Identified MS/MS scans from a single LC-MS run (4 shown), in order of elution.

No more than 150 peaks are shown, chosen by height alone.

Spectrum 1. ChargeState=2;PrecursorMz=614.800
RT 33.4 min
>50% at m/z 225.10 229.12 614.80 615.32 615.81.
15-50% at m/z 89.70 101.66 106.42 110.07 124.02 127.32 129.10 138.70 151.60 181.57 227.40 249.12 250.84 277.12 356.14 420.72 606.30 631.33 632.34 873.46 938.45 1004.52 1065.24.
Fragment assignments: 225.10 (b(2)), 614.80 (prec²⁺), 873.46 (y(7)), 631.33 (y(5)), 356.14 (b(3)), 110.07 (imm. H)
Sequences that fit: {"SHMELTAHFR": "90%"}
Species: Homo sapiens
Observed mass: 1227.585 Da

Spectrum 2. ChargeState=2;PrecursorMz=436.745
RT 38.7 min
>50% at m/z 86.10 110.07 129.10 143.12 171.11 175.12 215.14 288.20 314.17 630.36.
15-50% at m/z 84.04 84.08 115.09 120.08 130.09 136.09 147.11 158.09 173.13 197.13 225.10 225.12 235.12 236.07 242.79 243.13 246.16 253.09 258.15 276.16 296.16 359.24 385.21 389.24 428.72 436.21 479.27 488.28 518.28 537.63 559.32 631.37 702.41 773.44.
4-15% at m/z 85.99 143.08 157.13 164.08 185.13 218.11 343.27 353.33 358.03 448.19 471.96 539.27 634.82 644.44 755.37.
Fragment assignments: 86.10 (imm. L/I), 215.14 (a(2)), 630.36 (y(6)), 175.12 (y(1)), 314.17 (b(3)), 559.32 (y(5)), 488.28 (y(4)), 631.37 (y(6) iso1), 385.21 (b(4)), 243.13 (b(2)), 158.09 (y(1)-NH3), 246.16 (y(2)), 296.16 (b(3)-H2O), 359.24 (y(3)), 84.04 (imm. E-H2O), 225.12 (b(2)-H2O)
Sequences that fit: {"ELAAELAR": "99%"}
Species: Homo sapiens
Observed mass: 871.475 Da

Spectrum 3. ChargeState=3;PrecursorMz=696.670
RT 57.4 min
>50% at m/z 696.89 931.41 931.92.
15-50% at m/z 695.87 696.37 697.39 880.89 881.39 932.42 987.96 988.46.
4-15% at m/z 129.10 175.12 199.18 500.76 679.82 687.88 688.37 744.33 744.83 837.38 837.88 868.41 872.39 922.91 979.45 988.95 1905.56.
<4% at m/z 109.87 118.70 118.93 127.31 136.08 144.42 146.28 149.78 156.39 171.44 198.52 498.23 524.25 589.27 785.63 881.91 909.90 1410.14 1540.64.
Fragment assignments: 931.41 (y(16)²⁺), 931.92 (y(16)²⁺ iso1), 880.89 (y(15)²⁺), 932.42 (y(16)²⁺ iso2), 881.39 (y(15)²⁺ iso1), 987.96 (y(17)²⁺), 988.46 (y(17)²⁺ iso1), 837.88 (y(14)²⁺ iso1), 837.38 (y(14)²⁺), 744.33 (y(13)²⁺), 199.18 (a(2)), 744.83 (y(13)²⁺ iso1), 500.76 (y(9)²⁺), 679.82 (y(12)²⁺), 175.12 (y(1)), 979.45 (y(17)-NH3²⁺), 922.91 (y(16)-NH3²⁺)
Sequences that fit: {"ILTSWEENDRVQC(+57.02)AGGPR": "90%"}
Species: Homo sapiens
Observed mass: 2086.988 Da

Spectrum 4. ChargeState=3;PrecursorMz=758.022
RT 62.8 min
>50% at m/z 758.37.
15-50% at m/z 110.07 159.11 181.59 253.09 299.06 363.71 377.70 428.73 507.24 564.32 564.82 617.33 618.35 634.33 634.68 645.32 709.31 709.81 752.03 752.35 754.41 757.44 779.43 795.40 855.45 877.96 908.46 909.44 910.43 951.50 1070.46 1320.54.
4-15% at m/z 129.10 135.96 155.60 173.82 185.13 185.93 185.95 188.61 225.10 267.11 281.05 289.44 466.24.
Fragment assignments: 752.35 (prec-NH3³⁺), 752.03 (prec-H2O³⁺), 795.40 (y(7)), 855.45 (b(7)), 910.43 (y(8)), 709.31 (y(12)²⁺), 110.07 (imm. H), 754.41 (b(6)), 709.81 (y(12)²⁺ iso1), 1070.46 (y(9)), 377.70 (b(6)²⁺), 466.24 (y(4))
Sequences that fit: {"YRPISHTPSYC(+57.02)DESLFGSR": "90%"}
Species: Homo sapiens
Observed mass: 2271.044 Da

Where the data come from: The sample comes from Homo sapiens. The study sought interaction partners and phosphorylation sites of CRTC2 after DNA damage. The peptides come from proteins digested with trypsin. The instrument in this experiment was Orbitrap Eclipse; ions were fragmented by HCD.